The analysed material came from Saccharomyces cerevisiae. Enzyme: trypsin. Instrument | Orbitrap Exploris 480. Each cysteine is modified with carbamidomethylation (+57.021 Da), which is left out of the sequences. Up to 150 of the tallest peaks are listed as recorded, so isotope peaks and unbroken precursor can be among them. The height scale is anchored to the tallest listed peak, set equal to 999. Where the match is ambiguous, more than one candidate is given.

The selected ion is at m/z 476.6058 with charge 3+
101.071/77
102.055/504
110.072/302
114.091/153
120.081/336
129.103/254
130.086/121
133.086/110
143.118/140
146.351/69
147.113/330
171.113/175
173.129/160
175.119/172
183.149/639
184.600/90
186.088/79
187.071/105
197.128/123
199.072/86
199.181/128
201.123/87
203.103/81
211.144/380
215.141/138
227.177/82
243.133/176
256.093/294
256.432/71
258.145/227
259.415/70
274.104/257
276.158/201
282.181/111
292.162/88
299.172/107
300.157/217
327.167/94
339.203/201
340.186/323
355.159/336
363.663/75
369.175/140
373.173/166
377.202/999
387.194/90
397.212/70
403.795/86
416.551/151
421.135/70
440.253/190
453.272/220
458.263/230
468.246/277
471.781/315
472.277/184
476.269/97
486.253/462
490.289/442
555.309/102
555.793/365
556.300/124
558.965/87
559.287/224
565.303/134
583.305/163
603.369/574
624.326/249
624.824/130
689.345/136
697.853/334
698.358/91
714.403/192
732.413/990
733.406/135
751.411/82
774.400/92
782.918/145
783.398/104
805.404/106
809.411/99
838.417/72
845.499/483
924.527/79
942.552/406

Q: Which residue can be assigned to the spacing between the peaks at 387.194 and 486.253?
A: Between the peaks lies a gap of 99.059, matching valine (V), for which the residue mass is 99.068.

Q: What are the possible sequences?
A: IGESVPLELITEK
Reliability: very strong, 99%
Other candidates: none

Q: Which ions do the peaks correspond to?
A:
- 102.055: E immonium
- 129.103: y1-18
- 130.086: y1-17
- 143.118: a2
- 147.113: y1
- 171.113: b2
- 183.149: internal-PL-28
- 187.071: internal-GE
- 197.128: internal-VP
- 199.181: internal-LI-28
- 211.144: internal-PL
- 215.141: internal-IT
- 227.177: internal-LI
- 243.133: internal-LE
- 256.093: internal-GES-18
- 258.145: y2-18
- 274.104: internal-GES
- 276.158: y2
- 300.157: b3
- 340.186: internal-PLE
- 369.175: b4-18
- 373.173: internal-GESV
- 377.202: y3
- 387.194: b4
- 453.272: internal-PLEL
- 458.263: a5
- 468.246: b5-18
- 471.781: y8^2
- 472.277: y4-18
- 486.253: b5
- 490.289: y4
- 565.303: b6-18
- 583.305: b6
- 603.369: y5
- 714.403: y6-18
- 732.413: y6
- 845.499: y7
- 924.527: y8-18
- 942.552: y8

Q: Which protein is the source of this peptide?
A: Alanine--glyoxylate aminotransferase 1 (AGX1, P43567), residues 120 to 132.